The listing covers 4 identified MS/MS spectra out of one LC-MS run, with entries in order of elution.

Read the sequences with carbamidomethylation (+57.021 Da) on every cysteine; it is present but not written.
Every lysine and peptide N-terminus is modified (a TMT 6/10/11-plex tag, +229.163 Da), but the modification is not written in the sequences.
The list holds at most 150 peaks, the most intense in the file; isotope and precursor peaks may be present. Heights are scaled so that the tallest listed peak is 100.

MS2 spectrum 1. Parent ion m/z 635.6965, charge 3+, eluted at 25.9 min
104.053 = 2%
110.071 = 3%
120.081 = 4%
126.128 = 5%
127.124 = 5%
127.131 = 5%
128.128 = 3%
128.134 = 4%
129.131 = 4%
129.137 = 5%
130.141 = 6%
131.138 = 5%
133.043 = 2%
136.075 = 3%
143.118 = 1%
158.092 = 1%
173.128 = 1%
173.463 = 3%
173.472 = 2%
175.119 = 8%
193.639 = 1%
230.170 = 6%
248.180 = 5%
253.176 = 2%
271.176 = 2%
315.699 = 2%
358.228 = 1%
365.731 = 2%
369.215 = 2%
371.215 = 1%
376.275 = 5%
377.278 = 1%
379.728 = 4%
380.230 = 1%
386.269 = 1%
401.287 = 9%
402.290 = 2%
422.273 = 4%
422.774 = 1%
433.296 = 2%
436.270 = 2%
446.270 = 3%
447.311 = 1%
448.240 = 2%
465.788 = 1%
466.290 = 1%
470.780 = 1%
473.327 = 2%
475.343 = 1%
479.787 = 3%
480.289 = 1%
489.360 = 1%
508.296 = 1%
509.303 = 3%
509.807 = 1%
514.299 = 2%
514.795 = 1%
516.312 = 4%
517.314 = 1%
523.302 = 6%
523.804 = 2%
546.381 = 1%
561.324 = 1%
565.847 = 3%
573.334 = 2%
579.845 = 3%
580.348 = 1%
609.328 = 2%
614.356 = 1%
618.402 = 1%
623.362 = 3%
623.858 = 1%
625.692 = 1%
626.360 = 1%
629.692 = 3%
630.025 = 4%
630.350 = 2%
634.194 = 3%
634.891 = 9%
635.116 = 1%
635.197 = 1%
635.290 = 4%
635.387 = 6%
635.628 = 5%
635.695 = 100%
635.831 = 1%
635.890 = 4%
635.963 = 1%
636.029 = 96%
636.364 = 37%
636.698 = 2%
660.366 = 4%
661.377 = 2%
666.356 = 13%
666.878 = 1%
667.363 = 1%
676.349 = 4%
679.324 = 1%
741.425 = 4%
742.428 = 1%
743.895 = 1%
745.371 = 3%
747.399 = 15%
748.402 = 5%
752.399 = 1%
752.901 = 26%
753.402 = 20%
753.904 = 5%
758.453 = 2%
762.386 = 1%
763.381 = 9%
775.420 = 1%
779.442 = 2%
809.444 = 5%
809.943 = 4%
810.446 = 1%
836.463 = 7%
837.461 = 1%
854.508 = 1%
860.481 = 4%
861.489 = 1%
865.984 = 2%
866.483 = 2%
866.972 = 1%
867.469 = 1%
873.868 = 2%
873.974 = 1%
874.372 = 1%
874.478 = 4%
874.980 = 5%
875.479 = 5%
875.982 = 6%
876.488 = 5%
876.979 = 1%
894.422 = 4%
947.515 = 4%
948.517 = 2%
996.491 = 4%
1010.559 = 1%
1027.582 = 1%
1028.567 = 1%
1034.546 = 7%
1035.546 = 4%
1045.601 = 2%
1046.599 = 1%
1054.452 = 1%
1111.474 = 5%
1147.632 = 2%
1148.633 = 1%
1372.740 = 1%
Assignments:
mz,ion
175.119,y_1+
401.287,y_3+
516.312,y_4+
573.334,y_5+
660.366,y_6+
747.399,y_7+
860.481,y_8+
947.515,y_9+
1034.546,y_10+
1147.632,y_11+
1372.740,y_13+
386.269,b_1+
193.639,b_1++
315.699,b_3++
758.453,b_4+
379.728,b_4++
436.270,b_5++
479.787,b_6++
1045.601,b_7+
523.302,b_7++
579.845,b_8++
623.362,b_9++
666.878,b_10++
752.901,b_12++
809.444,b_13++
865.984,b_14++
158.092,y_1-NH3+
271.176,y_2-NH3+
741.425,b_4-NH3+
371.215,b_4-NH3++
854.508,b_5-NH3+
470.780,b_6-H2O++
1027.582,b_7-H2O+
1028.567,b_7-NH3+
514.299,b_7-H2O++
614.356,b_9-H2O++
743.895,b_12-H2O++
629.692,prec-H2O+++
635.695,prec+++
120.081,immonium F
230.170,tag ion
126.128,reporter ion
127.124,reporter ion
127.131,reporter ion
128.128,reporter ion
128.134,reporter ion
129.131,reporter ion
129.137,reporter ion
130.141,reporter ion
131.138,reporter ion
380.230,b_4++ isotope
402.290,y_3+ isotope
480.289,b_6++ isotope
514.795,b_7-H2O++ isotope
517.314,y_4+ isotope
523.804,b_7++ isotope
580.348,b_8++ isotope
623.858,b_9++ isotope
630.025,prec-H2O+++ isotope
742.428,b_4-NH3+ isotope
748.402,y_7+ isotope
753.402,b_12++ isotope
753.904,b_12++ 2nd isotope
809.943,b_13++ isotope
810.446,b_13++ 2nd isotope
861.489,y_8+ isotope
866.483,b_14++ isotope
948.517,y_9+ isotope
1035.546,y_10+ isotope
1046.599,b_7+ isotope
1148.633,y_11+ isotope
Shortlist:
#1 RFPQLSSISSGDLLR, almost certain
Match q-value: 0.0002; From protein: GTP:AMP phosphotransferase, mitochondrial (ADK2, G0SHV0); Taxon: Chaetomium thermophilum; Residues the ladder does not order: none

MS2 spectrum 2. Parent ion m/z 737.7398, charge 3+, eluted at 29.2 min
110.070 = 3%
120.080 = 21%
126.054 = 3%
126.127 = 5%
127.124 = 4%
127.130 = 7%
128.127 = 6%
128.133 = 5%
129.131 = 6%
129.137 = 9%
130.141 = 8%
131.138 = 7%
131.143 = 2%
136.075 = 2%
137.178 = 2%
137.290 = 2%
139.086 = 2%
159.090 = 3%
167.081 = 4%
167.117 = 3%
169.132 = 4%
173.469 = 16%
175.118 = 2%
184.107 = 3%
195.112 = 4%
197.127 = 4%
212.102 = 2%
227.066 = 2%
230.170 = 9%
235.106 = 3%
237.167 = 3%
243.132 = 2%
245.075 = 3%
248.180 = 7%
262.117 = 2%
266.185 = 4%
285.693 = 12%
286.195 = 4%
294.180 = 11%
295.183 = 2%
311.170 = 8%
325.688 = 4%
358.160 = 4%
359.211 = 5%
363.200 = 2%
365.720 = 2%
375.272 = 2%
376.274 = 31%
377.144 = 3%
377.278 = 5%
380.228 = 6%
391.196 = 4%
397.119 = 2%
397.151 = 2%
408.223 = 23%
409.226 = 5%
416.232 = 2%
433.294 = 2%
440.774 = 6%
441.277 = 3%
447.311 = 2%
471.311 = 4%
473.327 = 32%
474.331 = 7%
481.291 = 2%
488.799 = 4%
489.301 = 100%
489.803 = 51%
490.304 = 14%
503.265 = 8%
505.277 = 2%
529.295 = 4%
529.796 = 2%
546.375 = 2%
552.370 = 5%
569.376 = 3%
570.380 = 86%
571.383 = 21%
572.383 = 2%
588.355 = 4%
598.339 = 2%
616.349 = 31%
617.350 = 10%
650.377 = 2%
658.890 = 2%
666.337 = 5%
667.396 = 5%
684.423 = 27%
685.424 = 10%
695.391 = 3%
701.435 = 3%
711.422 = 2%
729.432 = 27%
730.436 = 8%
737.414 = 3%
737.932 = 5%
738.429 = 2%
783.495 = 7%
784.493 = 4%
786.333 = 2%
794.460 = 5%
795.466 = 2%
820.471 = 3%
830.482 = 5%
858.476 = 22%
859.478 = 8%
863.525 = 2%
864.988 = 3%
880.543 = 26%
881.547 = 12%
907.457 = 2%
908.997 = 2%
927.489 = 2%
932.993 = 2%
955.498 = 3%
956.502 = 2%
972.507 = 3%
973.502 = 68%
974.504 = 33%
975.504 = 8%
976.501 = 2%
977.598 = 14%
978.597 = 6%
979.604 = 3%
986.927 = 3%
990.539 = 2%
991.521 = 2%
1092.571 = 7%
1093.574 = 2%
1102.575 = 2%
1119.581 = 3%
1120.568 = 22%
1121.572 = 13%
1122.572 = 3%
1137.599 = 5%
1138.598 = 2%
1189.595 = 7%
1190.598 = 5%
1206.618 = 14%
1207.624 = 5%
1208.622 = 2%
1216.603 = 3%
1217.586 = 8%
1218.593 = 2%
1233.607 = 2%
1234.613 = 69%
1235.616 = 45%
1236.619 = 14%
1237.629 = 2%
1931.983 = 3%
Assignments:
mz,ion
376.274,y_1+
473.327,y_2+
237.167,y_2++
570.380,y_3+
285.693,y_3++
684.423,y_4+
783.495,y_5+
880.543,y_6+
440.774,y_6++
977.598,y_7+
489.301,y_7++
359.211,b_1+
416.232,b_2+
503.265,b_3+
616.349,b_4+
729.432,b_5+
858.476,b_6+
973.502,b_7+
1120.568,b_8+
1234.613,b_9+
552.370,y_3-H2O+
667.396,y_4-NH3+
598.339,b_4-H2O+
711.422,b_5-H2O+
955.498,b_7-H2O+
1216.603,b_9-H2O+
1217.586,b_9-NH3+
588.355,a_4+
701.435,a_5+
830.482,a_6+
1092.571,a_8+
1206.618,a_9+
167.117,internal PP-CO
169.132,internal PV-CO
184.107,internal NP-CO
195.112,internal PP
197.127,internal PV
212.102,internal NP
227.066,internal ED-H2O
243.132,internal LE
245.075,internal ED
262.117,internal FN
294.180,internal PPV
311.170,internal PVN
358.160,internal LED
377.144,internal DFN
408.223,internal NPPV
505.277,internal PPVNP
120.080,immonium F
230.170,tag ion
126.127,reporter ion
127.124,reporter ion
127.130,reporter ion
128.127,reporter ion
128.133,reporter ion
129.131,reporter ion
129.137,reporter ion
130.141,reporter ion
131.138,reporter ion
131.143,reporter ion
286.195,y_3++ isotope
295.183,internal PPV isotope
377.278,y_1+ isotope
409.226,internal NPPV isotope
441.277,y_6++ isotope
474.331,y_2+ isotope
489.803,y_7++ isotope
490.304,y_7++ 2nd isotope
571.383,y_3+ isotope
572.383,y_3+ 2nd isotope
617.350,b_4+ isotope
685.424,y_4+ isotope
730.436,b_5+ isotope
784.493,y_5+ isotope
859.478,b_6+ isotope
881.547,y_6+ isotope
956.502,b_7-H2O+ isotope
974.504,b_7+ isotope
975.504,b_7+ 2nd isotope
976.501,b_7+ 3rd isotope
978.597,y_7+ isotope
979.604,y_7+ 2nd isotope
1093.574,a_8+ isotope
1121.572,b_8+ isotope
1122.572,b_8+ 2nd isotope
1207.624,a_9+ isotope
1208.622,a_9+ 2nd isotope
1218.593,b_9-NH3+ isotope
1235.616,b_9+ isotope
1236.619,b_9+ 2nd isotope
1237.629,b_9+ 3rd isotope
Shortlist:
#1 EGSLLEDFNPPVNPPK, almost certain
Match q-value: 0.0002; From protein: Calnexin-like protein (CTHT_0053590, G0SBH4); Taxon: Chaetomium thermophilum; Residues the ladder does not order: none

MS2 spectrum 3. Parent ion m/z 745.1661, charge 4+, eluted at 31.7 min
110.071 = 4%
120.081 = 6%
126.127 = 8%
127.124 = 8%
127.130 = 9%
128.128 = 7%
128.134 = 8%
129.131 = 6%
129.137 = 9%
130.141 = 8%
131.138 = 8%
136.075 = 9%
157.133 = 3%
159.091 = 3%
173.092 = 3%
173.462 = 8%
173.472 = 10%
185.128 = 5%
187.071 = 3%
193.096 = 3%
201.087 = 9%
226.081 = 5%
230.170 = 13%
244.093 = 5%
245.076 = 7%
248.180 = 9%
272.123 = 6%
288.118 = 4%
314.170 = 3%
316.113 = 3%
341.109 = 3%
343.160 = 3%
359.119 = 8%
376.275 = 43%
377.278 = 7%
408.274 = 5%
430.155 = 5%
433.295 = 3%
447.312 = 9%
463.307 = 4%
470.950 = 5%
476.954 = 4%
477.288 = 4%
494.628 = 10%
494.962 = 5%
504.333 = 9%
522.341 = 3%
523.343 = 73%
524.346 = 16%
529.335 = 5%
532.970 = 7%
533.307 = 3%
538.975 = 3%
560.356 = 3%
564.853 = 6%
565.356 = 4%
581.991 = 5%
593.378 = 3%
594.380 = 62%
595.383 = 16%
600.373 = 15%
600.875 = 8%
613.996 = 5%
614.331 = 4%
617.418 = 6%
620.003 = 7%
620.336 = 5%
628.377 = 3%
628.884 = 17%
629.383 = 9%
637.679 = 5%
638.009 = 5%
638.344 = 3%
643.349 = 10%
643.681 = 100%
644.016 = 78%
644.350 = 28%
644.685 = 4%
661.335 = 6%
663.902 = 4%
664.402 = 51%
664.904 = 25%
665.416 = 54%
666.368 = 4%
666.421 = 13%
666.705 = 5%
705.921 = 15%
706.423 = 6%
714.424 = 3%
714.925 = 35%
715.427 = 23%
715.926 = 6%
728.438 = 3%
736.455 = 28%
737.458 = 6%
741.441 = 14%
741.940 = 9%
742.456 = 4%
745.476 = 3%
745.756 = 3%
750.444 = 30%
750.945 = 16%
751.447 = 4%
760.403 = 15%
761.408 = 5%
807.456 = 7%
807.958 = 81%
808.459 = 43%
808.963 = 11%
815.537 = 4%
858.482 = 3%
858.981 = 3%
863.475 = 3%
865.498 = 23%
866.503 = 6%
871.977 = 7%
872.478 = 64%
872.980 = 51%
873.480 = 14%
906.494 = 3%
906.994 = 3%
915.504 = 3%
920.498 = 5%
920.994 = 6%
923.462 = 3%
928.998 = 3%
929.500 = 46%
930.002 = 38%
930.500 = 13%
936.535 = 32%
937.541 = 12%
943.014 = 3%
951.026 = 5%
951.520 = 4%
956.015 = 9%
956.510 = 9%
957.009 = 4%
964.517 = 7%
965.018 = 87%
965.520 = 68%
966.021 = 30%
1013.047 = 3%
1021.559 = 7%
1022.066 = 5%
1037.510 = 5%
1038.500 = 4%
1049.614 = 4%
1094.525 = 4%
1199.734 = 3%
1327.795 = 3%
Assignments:
mz,ion
376.275,y_1+
523.343,y_2+
594.380,y_3+
665.416,y_4+
736.455,y_5+
865.498,y_6+
936.535,y_7+
1049.614,y_8+
815.537,b_3+
408.274,b_3++
529.335,b_5++
564.853,b_6++
1199.734,b_7+
600.373,b_7++
628.884,b_8++
1327.795,b_9+
664.402,b_9++
714.925,b_10++
750.444,b_11++
807.958,b_12++
872.478,b_13++
929.500,b_14++
965.018,b_15++
1021.559,b_16++
705.921,b_10-H2O++
741.441,b_11-H2O++
863.475,b_13-H2O++
920.498,b_14-H2O++
920.994,b_14-NH3++
956.015,b_15-H2O++
1013.047,b_16-NH3++
157.133,internal AI-CO
173.092,internal AT
185.128,internal AI
187.071,internal AD
201.087,internal EA
226.081,internal EN-H2O
244.093,internal EN
245.076,internal DE
272.123,internal EAA
288.118,internal TAD
314.170,internal LEA
316.113,internal ADE
341.109,internal DEN-H2O
343.160,internal AEAA
359.119,internal DEN
430.155,internal ADEN
120.081,immonium F
230.170,tag ion
126.127,reporter ion
127.124,reporter ion
127.130,reporter ion
128.128,reporter ion
128.134,reporter ion
129.131,reporter ion
129.137,reporter ion
130.141,reporter ion
131.138,reporter ion
377.278,y_1+ isotope
524.346,y_2+ isotope
565.356,b_6++ isotope
595.383,y_3+ isotope
600.875,b_7++ isotope
629.383,b_8++ isotope
664.904,b_9++ isotope
666.421,y_4+ isotope
706.423,b_10-H2O++ isotope
715.427,b_10++ isotope
715.926,b_10++ 2nd isotope
737.458,y_5+ isotope
741.940,b_11-H2O++ isotope
750.945,b_11++ isotope
751.447,b_11++ 2nd isotope
808.459,b_12++ isotope
808.963,b_12++ 2nd isotope
866.503,y_6+ isotope
872.980,b_13++ isotope
873.480,b_13++ 2nd isotope
930.002,b_14++ isotope
930.500,b_14++ 2nd isotope
937.541,y_7+ isotope
956.510,b_15-H2O++ isotope
957.009,b_15-H2O++ 2nd isotope
965.520,b_15++ isotope
966.021,b_15++ 2nd isotope
1022.066,b_16++ isotope
Shortlist:
#1 IKDLEAAGATADENAIAEAAAFK, almost certain
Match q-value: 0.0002; From protein: Uncharacterized protein (CTHT_0016300, G0S281); Taxon: Chaetomium thermophilum; Residues the ladder does not order: I1-D3, L4-E5

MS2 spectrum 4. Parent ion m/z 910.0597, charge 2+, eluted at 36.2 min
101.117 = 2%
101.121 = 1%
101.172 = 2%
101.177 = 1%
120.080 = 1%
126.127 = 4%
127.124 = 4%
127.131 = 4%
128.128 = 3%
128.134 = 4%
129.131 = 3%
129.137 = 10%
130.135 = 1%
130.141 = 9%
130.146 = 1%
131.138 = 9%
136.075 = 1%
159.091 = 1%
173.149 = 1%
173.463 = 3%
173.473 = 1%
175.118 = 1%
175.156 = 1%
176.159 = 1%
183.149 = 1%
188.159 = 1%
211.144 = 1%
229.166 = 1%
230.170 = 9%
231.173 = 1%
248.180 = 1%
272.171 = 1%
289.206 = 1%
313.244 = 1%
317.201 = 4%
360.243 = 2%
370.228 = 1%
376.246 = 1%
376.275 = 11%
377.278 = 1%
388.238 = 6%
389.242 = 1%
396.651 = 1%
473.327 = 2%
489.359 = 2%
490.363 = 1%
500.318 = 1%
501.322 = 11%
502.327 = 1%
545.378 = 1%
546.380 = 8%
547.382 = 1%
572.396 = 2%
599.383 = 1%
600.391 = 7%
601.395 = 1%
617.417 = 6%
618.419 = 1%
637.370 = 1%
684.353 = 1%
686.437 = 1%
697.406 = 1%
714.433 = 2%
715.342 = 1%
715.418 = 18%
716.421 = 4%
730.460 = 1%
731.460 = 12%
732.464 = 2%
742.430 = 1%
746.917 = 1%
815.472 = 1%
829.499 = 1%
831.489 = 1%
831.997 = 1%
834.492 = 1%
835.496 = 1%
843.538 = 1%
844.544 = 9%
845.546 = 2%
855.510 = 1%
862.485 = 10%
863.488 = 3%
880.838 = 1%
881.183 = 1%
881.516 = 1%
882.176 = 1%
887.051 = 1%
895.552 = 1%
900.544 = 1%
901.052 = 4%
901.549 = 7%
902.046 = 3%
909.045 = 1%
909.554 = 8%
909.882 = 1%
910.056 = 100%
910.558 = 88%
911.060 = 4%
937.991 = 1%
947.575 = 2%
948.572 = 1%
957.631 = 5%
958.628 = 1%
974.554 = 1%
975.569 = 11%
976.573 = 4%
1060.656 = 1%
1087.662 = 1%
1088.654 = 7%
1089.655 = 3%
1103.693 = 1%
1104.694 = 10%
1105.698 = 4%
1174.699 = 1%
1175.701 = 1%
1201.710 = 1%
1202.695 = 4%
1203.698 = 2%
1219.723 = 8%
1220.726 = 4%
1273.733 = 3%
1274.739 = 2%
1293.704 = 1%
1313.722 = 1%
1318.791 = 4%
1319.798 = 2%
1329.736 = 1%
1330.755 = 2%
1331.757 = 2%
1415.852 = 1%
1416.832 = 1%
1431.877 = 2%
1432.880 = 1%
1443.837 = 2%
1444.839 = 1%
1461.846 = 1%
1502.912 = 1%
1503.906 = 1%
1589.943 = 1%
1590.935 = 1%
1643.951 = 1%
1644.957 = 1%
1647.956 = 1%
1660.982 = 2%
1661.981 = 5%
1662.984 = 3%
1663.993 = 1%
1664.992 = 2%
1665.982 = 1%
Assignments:
mz,ion
376.275,y_1+
489.359,y_2+
546.380,y_3+
617.417,y_4+
731.460,y_5+
844.544,y_6+
957.631,y_7+
1104.694,y_8+
1219.723,y_9+
1318.791,y_10+
1431.877,y_11+
1502.912,y_12+
317.201,b_1+
388.238,b_2+
501.322,b_3+
600.391,b_4+
715.418,b_5+
862.485,b_6+
975.569,b_7+
1088.654,b_8+
1202.695,b_9+
1273.733,b_10+
1330.755,b_11+
1443.837,b_12+
714.433,y_5-NH3+
1087.662,y_8-NH3+
1201.710,y_9-H2O+
370.228,b_2-H2O+
697.406,b_5-H2O+
1313.722,b_11-NH3+
289.206,a_1+
360.243,a_2+
473.327,a_3+
572.396,a_4+
834.492,a_6+
947.575,a_7+
1060.656,a_8+
1174.699,a_9+
1415.852,a_12+
901.052,prec-H2O++
901.549,prec-NH3++
910.056,prec++
120.080,immonium F
230.170,tag ion
126.127,reporter ion
127.124,reporter ion
127.131,reporter ion
128.128,reporter ion
128.134,reporter ion
129.131,reporter ion
129.137,reporter ion
130.135,reporter ion
130.141,reporter ion
130.146,reporter ion
131.138,reporter ion
231.173,tag ion isotope
377.278,y_1+ isotope
389.242,b_2+ isotope
490.363,y_2+ isotope
502.327,b_3+ isotope
547.382,y_3+ isotope
601.395,b_4+ isotope
618.419,y_4+ isotope
716.421,b_5+ isotope
732.464,y_5+ isotope
835.496,a_6+ isotope
845.546,y_6+ isotope
863.488,b_6+ isotope
902.046,prec-NH3++ isotope
910.558,prec++ isotope
911.060,prec++ 2nd isotope
948.572,a_7+ isotope
958.628,y_7+ isotope
976.573,b_7+ isotope
1089.655,b_8+ isotope
1105.698,y_8+ isotope
1175.701,a_9+ isotope
1203.698,b_9+ isotope
1220.726,y_9+ isotope
1274.739,b_10+ isotope
1319.798,y_10+ isotope
1331.757,b_11+ isotope
1432.880,y_11+ isotope
1444.839,b_12+ isotope
1503.906,y_12+ isotope
Shortlist:
#1 SALVDFLINAGIK, almost certain
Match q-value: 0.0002; From protein: inositol-3-phosphate synthase (CTHT_0052500, G0SDP4); Taxon: Chaetomium thermophilum; Residues the ladder does not order: none

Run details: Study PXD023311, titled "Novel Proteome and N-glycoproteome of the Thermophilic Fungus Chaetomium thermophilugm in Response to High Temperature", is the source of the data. The analysed material came from Thermochaetoides thermophila. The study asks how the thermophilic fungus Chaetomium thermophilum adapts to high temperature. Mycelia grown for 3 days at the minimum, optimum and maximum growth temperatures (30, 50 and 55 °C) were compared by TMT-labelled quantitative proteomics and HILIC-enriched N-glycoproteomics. Sample details: strain: CGMCC 3.17990; material: mycelium; medium: CCM medium; time: 3 days growth; temperature: 30, 50 and 55 °C mixed in one TMT set; fraction: 15. The protease used was trypsin. Run on Q Exactive Plus, fragmented with HCD.